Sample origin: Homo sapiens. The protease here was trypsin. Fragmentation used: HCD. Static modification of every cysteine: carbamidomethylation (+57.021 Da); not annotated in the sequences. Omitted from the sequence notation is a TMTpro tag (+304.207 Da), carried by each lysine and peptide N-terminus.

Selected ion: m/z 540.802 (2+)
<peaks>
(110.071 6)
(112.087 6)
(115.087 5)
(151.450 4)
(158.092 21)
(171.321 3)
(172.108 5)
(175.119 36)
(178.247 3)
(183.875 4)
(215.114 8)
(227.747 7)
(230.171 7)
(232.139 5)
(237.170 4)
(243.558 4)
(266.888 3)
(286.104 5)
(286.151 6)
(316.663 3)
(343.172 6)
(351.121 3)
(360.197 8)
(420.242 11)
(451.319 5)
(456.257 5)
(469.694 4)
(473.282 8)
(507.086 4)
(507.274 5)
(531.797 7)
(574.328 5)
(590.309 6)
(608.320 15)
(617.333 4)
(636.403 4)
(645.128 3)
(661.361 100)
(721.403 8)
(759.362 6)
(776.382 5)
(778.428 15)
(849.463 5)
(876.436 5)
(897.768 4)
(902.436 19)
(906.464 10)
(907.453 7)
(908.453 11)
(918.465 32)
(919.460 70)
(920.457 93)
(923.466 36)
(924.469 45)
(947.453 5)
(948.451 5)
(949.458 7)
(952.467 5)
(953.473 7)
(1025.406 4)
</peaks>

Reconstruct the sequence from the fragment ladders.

For precursor m/z 540.802 and charge 2+: neutral mass 1079.589 Da.

The y-ion series, read from the C-terminus, with a start of 19.018 (water plus a proton):
y1 175.119: +156.101 = R
y2 232.139: +57.020 = G
y? 360.197: +128.058 = a gap consistent with Q, or A + G
y? 473.282: +113.085 = L/I
y? 574.328: +101.046 = T
y? 661.361: +87.033 = S
Intact peptide (MH+) less the final y ion: 419.24 = D with the terminal +304.21

b-ion series, N-terminus onward, starting at 1.007 (a proton):
b1 420.242: +419.235 = D with the terminal +304.21
b2 507.274: +87.032 = S
b3 608.320: +101.046 = T
b4 721.403: +113.083 = L/I
b5 778.428: +57.025 = G
b6 849.463: +71.035 = A
Between the last b ion and the whole peptide (MH+ - H2O): 213.12 = a gap consistent with G + R, or N + V

The peptide DSTLGAGR is the match, with a theoretical mass of 1079.590 Da. Caveat: nothing in these steps tells L from I.

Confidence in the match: near certain
What each peak is: imm(R-17) at 112.087 | y1-17 at 158.092 | y1 at 175.119 | y2-17 at 215.114 | y2 at 232.139 | y3-17 at 286.151 | y4-17 at 343.172 | y4 at 360.197 | b1 at 420.242 | y5-17 at 456.257 | y5 at 473.282 | b2 at 507.274 | prec-18^2+ at 531.797 | y6 at 574.328 | b3-18 at 590.309 | b3 at 608.320 | y7 at 661.361 | b4 at 721.403 | b5 at 778.428 | b6 at 849.463